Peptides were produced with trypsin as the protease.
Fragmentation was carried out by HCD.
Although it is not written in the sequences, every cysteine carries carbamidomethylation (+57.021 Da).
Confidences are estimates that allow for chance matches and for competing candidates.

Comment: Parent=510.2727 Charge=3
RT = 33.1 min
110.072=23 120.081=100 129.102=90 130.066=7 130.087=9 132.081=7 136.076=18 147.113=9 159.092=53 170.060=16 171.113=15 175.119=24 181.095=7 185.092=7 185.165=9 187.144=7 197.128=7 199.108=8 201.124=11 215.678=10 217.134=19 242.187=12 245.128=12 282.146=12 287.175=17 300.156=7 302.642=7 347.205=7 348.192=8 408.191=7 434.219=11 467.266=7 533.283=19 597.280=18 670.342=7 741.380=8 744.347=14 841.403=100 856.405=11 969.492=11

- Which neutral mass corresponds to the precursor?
  Neutral mass: 1527.796 Da; formula: (m/z − 1.00728) × 3.

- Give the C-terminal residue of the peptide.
  That is arginine (R).

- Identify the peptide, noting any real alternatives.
  FPTTLKPFYMQR (confidence 99%)

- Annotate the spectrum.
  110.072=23 [?] 120.081=100 [imm. F] 129.102=90 [?] 130.066=7 [?] 130.087=9 [?] 132.081=7 [?] 136.076=18 [imm. Y] 147.113=9 [?] 159.092=53 [?] 170.060=16 [?] 171.113=15 [PT-CO internal] 175.119=24 [y1] 181.095=7 [PT-H2O internal] 185.092=7 [?] 185.165=9 [?] 187.144=7 [?] 197.128=7 [?] 199.108=8 [PT internal] 201.124=11 [?] 215.678=10 [?] 217.134=19 [a2] 242.187=12 [LK internal] 245.128=12 [b2] 282.146=12 [PTT-H2O internal] 287.175=17 [?] 300.156=7 [PTT internal] 302.642=7 [?] 347.205=7 [?] 348.192=8 [?] 408.191=7 [PFY internal] 434.219=11 [y3] 467.266=7 [?] 533.283=19 [y8-NH3(2+)] 597.280=18 [y4] 670.342=7 [?] 741.380=8 [?] 744.347=14 [y5] 841.403=100 [y6] 856.405=11 [?] 969.492=11 [y7]

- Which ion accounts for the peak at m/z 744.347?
  For m/z 744.347, the assignment is y5: the last 5 residues (FYMQR), charge 1+.

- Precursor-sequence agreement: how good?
  Theoretical m/z = 510.2709, thus error = +3.6 ppm.

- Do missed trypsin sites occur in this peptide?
  None were missed.